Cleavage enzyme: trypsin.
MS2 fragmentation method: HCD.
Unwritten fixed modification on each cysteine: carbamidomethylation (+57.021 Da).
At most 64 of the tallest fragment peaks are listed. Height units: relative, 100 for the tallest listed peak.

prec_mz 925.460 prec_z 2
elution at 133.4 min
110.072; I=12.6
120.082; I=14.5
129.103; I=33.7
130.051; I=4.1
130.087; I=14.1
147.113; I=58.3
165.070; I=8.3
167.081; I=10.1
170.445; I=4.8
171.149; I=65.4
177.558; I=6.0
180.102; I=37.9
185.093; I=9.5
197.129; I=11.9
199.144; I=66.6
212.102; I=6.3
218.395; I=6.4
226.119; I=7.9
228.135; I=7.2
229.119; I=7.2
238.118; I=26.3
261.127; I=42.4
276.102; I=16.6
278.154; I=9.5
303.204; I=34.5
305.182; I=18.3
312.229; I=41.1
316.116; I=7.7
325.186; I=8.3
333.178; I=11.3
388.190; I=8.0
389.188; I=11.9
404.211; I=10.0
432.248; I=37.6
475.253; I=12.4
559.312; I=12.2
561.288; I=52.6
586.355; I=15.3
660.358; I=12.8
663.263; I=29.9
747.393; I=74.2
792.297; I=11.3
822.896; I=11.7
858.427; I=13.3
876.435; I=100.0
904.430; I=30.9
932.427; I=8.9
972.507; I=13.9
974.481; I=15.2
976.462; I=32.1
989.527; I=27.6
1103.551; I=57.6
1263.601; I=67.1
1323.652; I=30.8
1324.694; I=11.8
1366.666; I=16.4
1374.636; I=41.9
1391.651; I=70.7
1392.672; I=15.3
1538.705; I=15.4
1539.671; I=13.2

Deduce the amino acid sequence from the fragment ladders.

In neutral form, the 2+ precursor at m/z 925.460 has a mass of 1848.905 Da.

y series, read from the C-terminus, beginning at water plus a proton (19.018):
y1 147.113: +128.095 = K
y(n) 303.204: +156.091 = maybe R, or G + V; order not shown
y(n) 432.248: +129.044 = E
y(n) 561.288: +129.040 = E
y(n) 660.358: +99.070 = V
y(n) 747.393: +87.035 = S
y(n) 876.435: +129.042 = E
y(n) 989.527: +113.092 = L/I
y(n) 1103.551: +114.024 = N
y(n) 1263.601: +160.050 = C(+57.02)
y(n) 1391.651: +128.050 = Q
y(n) 1538.705: +147.054 = M(+15.99)
Step from the last y ion to MH+: 311.21 = a gap that this step does not resolve

From the N-terminus, the b series, with one proton (1.007) as its origin:
b2 199.144: +198.137 = tentatively V + V
b3 312.229: +113.085 = L/I
b(n) 974.481: +662.252 = a gap that this step does not resolve

The steps fix (198.137 Da)LM[Oxidation]QCNLESVEE(156.091 Da)K, where a mass stands for residues that they leave open. L = Leu or Ile.

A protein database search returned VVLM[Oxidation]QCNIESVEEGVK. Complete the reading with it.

VV accounts for the 198.137 gap (calc. 198.137).
GV accounts for the 156.091 gap (calc. 156.090).
Calculated mass 1848.896 Da; observed 1848.905 Da.

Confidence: 99%
Peaks accounted for: y1-H2O (129.10), y1-NH3 (130.09), y1 (147.11), a2 (171.15), b2 (199.14), internal-NI (228.14), internal-VE (229.12), internal-LM[Oxidation] (261.13), internal-M[Oxidation]Q (276.10), y3 (303.20), b3 (312.23), internal-EEG (316.12), internal-LM[Oxidation]Q (389.19), y4 (432.25), y5 (561.29), y6 (660.36), y7 (747.39), y8-H2O (858.43), y8 (876.44), b8 (974.48), y9 (989.53), y10 (1103.55), y11 (1263.60), y12-NH3 (1374.64), y12 (1391.65), y13 (1538.71)